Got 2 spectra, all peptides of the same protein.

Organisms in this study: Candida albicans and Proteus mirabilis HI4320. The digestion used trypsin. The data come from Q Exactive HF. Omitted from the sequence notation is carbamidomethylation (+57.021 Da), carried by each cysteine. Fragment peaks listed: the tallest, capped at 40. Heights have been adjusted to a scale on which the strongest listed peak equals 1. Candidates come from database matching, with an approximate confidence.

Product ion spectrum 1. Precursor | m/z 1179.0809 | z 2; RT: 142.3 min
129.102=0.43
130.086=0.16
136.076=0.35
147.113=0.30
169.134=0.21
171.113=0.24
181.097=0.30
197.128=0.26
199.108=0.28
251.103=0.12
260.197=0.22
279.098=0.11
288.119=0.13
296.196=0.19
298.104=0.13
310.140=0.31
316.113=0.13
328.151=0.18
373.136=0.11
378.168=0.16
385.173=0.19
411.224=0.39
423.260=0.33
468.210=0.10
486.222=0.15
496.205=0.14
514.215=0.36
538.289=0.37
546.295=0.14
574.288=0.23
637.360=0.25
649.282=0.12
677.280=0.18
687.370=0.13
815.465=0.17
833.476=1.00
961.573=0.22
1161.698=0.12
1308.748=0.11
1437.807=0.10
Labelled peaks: {"y1 +K": 147.113, "y2 +L": 260.197, "y3 +Y": 423.260, "y4 +D": 538.289, "y5 +V": 637.360, "y7 +PV": 833.476, "y8 +K": 961.573, "y10 +SL": 1161.698, "y11 +F": 1308.748, "y12 +E": 1437.807, "b2 +PT": 199.108, "b3 +E": 328.151, "b4 +G": 385.173, "b5 +E": 514.215, "b6 +Y": 677.280, "y1-H2O": 129.102, "y1-NH3": 130.086, "y7-H2O": 815.465, "b2-H2O": 181.097, "b3-H2O": 310.140, "b5-H2O": 496.205, "a2": 171.113, "a5": 486.222, "a6": 649.282, "internal PV-CO": 169.134, "internal PV": 197.128, "internal DY-CO": 251.103, "internal DY": 279.098, "internal TEG": 288.119, "internal PVV": 296.196, "internal EGE-H2O": 298.104, "internal EGE": 316.113, "internal NEE": 373.136, "internal VDY": 378.168, "internal PVVD": 411.224, "internal PVVDY": 574.288, "internal PVVDYL": 687.370, "immonium Y": 136.076}
Matches:
- PTEGEYNEEFSLKPVVDYLK: secure, 99%

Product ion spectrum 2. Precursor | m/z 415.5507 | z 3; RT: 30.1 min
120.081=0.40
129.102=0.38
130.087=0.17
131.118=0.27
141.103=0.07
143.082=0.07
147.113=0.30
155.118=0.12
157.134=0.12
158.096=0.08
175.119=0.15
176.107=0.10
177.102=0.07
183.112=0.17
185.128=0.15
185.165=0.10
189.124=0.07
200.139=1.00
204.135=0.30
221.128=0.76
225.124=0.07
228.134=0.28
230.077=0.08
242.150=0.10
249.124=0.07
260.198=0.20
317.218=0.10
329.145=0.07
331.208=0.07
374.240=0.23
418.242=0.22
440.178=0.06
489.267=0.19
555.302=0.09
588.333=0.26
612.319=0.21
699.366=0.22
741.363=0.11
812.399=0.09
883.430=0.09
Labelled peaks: {"y1 +R": 175.119, "y3 +VG": 331.208, "y4 +S": 418.242, "y5 +H": 555.302, "y6 +G": 612.319, "y7 +E": 741.363, "y8 +A": 812.399, "y9 +A": 883.430, "b2 +TF": 249.124, "a2": 221.128, "internal AAEG": 329.145, "immonium F": 120.081}
Matches:
- TFIAAEGHSVGR: secure, 99%

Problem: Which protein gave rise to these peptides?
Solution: Phosphoglycerate kinase (pgk, B4EUH8, Proteus mirabilis).

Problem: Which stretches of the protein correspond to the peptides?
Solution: PTEGEYNEEFSLKPVVDYLK (63-82), TFIAAEGHSVGR (220-231).

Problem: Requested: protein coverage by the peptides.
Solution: The protein has 387 residues and they cover 32 of them (8%).